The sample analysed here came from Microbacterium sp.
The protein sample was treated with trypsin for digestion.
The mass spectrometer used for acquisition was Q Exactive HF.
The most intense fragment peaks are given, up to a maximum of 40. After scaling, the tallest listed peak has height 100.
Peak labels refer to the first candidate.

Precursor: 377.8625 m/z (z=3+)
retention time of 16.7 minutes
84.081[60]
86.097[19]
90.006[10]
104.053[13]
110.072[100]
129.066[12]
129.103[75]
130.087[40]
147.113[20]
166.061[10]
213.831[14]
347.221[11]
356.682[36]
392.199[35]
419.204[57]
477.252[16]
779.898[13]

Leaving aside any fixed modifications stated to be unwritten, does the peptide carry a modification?
No reportable modification.

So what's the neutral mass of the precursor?
Subtract 1.00728 from the m/z and multiply the result by 3: 1130.566 Da.

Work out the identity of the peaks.
84.08 immonium K-17, 104.05 immonium M, 110.07 immonium H, 129.07 internal-GA, 129.10 y1-18, 130.09 y1-17, 147.11 y1, 356.68 b6^2, 392.20 b7^2, 419.20 b3, 477.25 y5

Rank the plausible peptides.
FRDVHGAAMK (prob. 99%)

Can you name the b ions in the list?
b3, b6 and b7.

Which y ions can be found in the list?
y1 and y5.

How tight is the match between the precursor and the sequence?
The m/z calculates to 377.8624, so the error is +0.2 ppm.

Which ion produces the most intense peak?
m/z 110.072 corresponds to immonium H, i.e. the immonium ion of histidine.